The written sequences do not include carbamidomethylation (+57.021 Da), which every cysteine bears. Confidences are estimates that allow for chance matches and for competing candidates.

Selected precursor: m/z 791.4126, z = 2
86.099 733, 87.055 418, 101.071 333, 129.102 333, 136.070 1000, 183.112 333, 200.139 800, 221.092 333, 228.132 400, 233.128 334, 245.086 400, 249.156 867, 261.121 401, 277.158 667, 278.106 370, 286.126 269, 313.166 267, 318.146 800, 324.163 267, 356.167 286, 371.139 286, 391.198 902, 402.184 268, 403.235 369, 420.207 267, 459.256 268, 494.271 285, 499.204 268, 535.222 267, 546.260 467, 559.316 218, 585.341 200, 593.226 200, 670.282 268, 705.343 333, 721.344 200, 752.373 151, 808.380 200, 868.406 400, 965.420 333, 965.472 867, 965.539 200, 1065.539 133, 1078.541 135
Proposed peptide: LYNIIPYGIDESGK (prob. 99%)
Modifications: none
Formula: C73H112N16O23
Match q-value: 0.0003
Protein match: Serine hydroxymethyltransferase (glyA, A6TCG5)
Protein positions: 139-152
Species: Klebsiella pneumoniae
Observed mass: 1580.811 Da
Residues the ladder does not order: L1-Y2, G8-D10, E11-K14
Assigned peaks: 420.207 y4; 705.343 y7; 868.406 y8; 965.472 y9; 1078.541 y10; 277.158 b2; 391.198 b3; 129.102 y1-H2O; 249.156 a2; 318.146 int. PYG; 546.260 int. PYGID; 86.099 imm. L/I; 87.055 imm. N

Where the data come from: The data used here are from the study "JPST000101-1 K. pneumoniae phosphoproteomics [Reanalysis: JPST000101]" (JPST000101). The specimen is from Klebsiella pneumoniae. enzyme=trypsin. MS/MS acquired on TripleTOF 5600.